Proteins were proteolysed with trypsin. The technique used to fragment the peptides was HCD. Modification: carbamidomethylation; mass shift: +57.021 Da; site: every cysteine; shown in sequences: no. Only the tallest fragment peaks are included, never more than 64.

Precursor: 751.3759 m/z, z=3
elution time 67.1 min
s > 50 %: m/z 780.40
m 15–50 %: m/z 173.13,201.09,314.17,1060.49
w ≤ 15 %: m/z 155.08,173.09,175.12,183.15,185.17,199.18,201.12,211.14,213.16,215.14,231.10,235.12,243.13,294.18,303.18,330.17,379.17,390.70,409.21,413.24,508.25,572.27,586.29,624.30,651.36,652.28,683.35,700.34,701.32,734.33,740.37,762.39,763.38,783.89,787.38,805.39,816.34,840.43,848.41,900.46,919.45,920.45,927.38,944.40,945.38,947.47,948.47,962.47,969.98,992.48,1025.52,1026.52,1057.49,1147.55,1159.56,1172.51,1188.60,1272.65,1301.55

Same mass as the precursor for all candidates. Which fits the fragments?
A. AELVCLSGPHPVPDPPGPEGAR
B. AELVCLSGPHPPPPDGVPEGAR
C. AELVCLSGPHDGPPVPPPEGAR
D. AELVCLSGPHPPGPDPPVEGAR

Candidate A: AELVCLSGPHPVPDPPGPEGAR.

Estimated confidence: 0.99
Peak labels:
- internal GP, 155.08
- a2, 173.09
- y1, 175.12
- internal LV-CO, 185.17
- b2, 201.09
- internal LV, 213.16
- internal EL-CO, 215.14
- internal PH, 235.12
- internal EL, 243.13
- y3, 303.18
- b3, 314.17
- y8^2, 390.70
- b4, 413.24
- y6, 586.29
- y7, 683.35
- y15^2, 740.37
- y8-H2O, 762.39
- y8, 780.40
- y16^2, 783.89
- y17^2, 840.43
- y18^2, 920.45
- y19^2, 969.98
- y10, 992.48
- y20^2, 1026.52
- y12, 1188.60
Looks chimeric with: SLEDLQDEYDFK (2+, m/z 751.34): b2 201.12, y2 294.18, b3 330.17, y3 409.21, y4 572.27, y6 816.34, y7 944.40, y8 1057.49, y9 1172.51, y10 1301.55